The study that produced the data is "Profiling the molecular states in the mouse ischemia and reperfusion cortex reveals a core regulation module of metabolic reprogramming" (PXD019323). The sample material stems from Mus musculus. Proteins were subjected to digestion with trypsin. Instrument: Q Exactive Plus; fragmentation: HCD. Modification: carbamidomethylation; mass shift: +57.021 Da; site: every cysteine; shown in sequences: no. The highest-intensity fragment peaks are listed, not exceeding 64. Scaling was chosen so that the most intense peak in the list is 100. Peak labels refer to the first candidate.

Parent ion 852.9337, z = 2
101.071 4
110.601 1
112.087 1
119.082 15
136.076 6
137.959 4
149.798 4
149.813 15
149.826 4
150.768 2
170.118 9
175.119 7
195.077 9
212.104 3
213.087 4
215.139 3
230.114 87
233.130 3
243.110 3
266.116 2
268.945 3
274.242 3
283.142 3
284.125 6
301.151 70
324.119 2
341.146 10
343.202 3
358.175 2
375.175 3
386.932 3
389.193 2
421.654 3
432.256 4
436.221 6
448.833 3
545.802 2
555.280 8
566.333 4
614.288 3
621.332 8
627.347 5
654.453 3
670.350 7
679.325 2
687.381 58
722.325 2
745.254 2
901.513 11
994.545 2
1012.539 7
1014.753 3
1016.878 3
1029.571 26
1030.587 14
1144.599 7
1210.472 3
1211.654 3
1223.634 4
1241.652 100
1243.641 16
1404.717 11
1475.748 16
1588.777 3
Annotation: 175.119 -> y1 +R; 432.256 -> y4 +SGL; 687.381 -> y7 +PGT; 901.513 -> y8 +K[+86.0368]; 1029.571 -> y9 +Q; 1144.599 -> y10 +D; 1241.652 -> y11 +P; 621.332 -> y11(2+); 1404.717 -> y12 +Y; 1475.748 -> y13 +A; 230.114 -> b2 +TQ; 301.151 -> b3 +A; 670.350 -> y7-NH3; 1012.539 -> y9-NH3; 1223.634 -> y11-H2O; 212.104 -> b2-H2O; 213.087 -> b2-NH3; 283.142 -> b3-H2O; 284.125 -> b3-NH3; 341.146 -> PDQ internal; 555.280 -> PDQK[+86.0368] internal; 101.071 -> immonium Q; 112.087 -> immonium R-NH3; 136.076 -> immonium Y
Shortlist:
#1 TQAYPDQK[+86.0368]PGTSGLR [90%]
Mods: hydroxyisobutyrylation on K8; Chemical formula: C73H117N21O26; Theoretical neutral mass: 1703.8479 Da; Error: +2.9 ppm; Share of listed intensity explained: 73%; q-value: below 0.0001; Source protein: Phosphoglucomutase-1 (Pgm1, Q9D0F9); Observed mass: 1703.853 Da; Stretches of unproven order: T1-Q2, P9-T11, S12-L14